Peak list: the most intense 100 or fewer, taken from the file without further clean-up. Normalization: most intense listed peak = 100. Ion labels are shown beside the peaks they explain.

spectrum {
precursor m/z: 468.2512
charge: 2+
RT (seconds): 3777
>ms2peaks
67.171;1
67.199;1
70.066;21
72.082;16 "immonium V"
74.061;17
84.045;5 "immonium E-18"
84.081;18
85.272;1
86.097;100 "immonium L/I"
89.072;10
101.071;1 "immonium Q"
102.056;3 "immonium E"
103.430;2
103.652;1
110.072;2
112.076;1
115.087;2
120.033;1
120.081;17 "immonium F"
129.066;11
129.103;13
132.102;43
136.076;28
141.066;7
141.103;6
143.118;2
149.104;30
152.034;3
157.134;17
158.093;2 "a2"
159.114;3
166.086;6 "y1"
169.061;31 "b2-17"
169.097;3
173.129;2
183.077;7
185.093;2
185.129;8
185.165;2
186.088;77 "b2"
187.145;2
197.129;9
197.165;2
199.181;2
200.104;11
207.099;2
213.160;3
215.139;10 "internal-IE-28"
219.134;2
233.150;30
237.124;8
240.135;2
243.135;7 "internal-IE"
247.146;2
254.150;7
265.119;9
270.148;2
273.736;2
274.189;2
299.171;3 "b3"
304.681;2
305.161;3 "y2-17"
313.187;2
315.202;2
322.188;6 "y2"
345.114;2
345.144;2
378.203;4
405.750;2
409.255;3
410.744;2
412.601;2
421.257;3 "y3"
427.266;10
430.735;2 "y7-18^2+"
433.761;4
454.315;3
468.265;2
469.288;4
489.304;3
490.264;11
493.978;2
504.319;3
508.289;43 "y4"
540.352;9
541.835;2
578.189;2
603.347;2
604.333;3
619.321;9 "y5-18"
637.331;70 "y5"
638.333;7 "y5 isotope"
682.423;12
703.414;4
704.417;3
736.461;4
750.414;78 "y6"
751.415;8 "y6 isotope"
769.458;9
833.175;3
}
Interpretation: GQIESVRF
ID confidence: secure, 99%
PTMs: none
Elemental formula: C41H66N12O13
Calculated monoisotopic mass: 934.4872 Da
Error: +0.7 ppm
Intensity explained: 51%
Bond coverage: 6 of 7
Protein: RNA-binding protein 34 (RBM34, P42696)
Position in protein: 209-216
Neutral mass: 934.488 Da
Order taken from the database: G1-Q2

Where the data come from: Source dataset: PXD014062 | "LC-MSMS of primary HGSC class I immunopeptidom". Derived from Homo sapiens. Sample conditions: material: ovarian tumor tissue; clinical group: high-grade serous ovarian carcinoma; extract: MHC class I immunoprecipitated peptides (W6/32). Data were acquired on peptides that had not been treated with a protease. Acquired on Q Exactive HF.